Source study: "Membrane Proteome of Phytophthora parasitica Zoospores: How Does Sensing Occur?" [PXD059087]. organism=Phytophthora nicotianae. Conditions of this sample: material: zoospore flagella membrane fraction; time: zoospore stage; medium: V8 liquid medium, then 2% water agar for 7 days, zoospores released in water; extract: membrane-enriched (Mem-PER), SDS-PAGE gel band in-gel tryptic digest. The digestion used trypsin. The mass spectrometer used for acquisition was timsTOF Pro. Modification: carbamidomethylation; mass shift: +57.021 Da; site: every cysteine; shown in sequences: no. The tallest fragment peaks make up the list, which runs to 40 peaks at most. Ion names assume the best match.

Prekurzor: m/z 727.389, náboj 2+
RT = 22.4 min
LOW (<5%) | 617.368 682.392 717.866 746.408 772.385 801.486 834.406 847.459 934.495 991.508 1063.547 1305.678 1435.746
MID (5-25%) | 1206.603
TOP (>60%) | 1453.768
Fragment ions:
- y7, 772.385
- b6, 682.392
- precursor, 1453.768
Putative peptide: RPSLIDPLNDEGK, tentative, 60%; or other, tentative, 40%